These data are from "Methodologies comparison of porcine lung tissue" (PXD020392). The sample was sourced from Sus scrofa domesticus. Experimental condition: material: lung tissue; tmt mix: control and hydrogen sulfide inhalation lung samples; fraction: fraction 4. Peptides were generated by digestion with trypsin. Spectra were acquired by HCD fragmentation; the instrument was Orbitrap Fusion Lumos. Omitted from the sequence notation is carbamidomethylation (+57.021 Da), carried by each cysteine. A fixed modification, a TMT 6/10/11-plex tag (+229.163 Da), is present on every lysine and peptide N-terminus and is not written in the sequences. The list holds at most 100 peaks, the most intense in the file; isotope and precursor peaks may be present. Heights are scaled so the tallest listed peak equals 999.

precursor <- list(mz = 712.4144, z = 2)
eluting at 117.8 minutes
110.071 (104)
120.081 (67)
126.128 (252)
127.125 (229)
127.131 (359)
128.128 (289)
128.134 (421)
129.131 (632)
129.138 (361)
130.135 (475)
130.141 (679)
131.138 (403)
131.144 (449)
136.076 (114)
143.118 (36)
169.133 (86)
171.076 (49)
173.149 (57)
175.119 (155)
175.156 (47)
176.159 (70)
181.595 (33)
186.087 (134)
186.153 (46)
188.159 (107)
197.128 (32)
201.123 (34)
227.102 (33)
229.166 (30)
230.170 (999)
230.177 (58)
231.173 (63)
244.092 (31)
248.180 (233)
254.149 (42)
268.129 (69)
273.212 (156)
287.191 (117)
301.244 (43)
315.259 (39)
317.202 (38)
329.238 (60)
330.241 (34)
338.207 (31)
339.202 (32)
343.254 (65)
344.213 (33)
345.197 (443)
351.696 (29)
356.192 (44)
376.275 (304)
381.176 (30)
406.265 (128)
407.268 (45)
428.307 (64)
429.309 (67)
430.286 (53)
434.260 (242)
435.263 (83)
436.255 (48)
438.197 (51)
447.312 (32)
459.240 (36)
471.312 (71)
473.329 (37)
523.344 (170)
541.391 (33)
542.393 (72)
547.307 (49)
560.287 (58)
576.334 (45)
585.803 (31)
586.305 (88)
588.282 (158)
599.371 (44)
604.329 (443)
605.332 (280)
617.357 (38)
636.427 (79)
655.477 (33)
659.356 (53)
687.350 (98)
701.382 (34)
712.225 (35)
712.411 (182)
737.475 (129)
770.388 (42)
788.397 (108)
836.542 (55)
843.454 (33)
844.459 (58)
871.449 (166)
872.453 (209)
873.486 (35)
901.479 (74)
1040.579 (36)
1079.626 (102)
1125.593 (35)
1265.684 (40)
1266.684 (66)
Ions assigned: y1 +K 376.275 | y2 +F 523.344 | y3 +L 636.427 | y4 +T 737.475 | y5 +V 836.542 | y7 +NE 1079.626 | b1 +N(deam) 345.197 | b2 +N 459.240 | b3 +E 588.282 | b4 +V 687.350 | b5 +T 788.397 | b6 +L 901.479 | b5-H2O 770.388 | a1 317.202 | a3 560.287 | a4 659.356 | a6 873.486 | prec++ 712.411 | F immonium 120.081 | tag ion 230.170 | reporter ion 126.128 | reporter ion 127.125 | reporter ion 127.131 | reporter ion 128.128 | reporter ion 128.134 | reporter ion 129.131 | reporter ion 129.138 | reporter ion 130.135 | reporter ion 130.141 | reporter ion 131.138 | reporter ion 131.144 | tag ion isotope 231.173
Proposed sequence: N(deam)NEVTLFK, probability 99%
PTMs: deamidation on N1
Formula: C59[13C]8H108N12[15N]2O19
Bond coverage: 7 of 7
From protein: Flavin-containing monooxygenase (FMO3, A0A1R7SPQ2)
Protein positions: 347-354
Neutral mass: 1422.814 Da
Order not fixed by the main ion series: none